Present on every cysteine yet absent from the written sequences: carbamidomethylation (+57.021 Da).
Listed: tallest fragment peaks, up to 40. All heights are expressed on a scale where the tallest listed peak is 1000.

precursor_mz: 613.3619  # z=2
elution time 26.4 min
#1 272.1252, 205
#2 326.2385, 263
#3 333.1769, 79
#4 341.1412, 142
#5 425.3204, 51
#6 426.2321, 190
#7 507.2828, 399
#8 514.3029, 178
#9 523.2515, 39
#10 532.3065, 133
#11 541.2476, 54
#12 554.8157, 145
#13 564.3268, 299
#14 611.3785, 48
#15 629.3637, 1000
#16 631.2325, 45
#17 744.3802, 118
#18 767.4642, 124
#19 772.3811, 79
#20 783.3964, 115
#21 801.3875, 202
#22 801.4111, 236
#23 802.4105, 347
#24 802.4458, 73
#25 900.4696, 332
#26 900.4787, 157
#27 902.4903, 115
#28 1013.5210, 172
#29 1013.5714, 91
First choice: VLLVGDPAKEGK (0.99)
Explained intensity: 62%
Backbone bonds with an ion: 7 of 11
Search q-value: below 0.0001
Protein's organism: Caulobacter vibrioides
Observed mass: 1224.709 Da
Marked peaks: 333.1769 is y3 | 532.3065 is y5 | 629.3637 is y6 | 744.3802 is y7 | 801.4111 is y8 | 900.4787 is y9 | 1013.5714 is y10 | 507.2828 is y10 2+ | 326.2385 is b3 | 425.3204 is b4 | 514.3029 is y5-H2O | 783.3964 is y8-H2O | 554.8157 is y11-H2O 2+ | 272.1252 is int VGD | 426.2321 is int PAKE

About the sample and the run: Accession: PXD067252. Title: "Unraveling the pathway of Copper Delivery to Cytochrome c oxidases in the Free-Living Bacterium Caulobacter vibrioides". Source species: Caulobacter vibrioides NA1000. Recorded for this sample: strain: NA1000; material: whole cells. The digest was prepared with trypsin. Acquired on timsTOF Pro.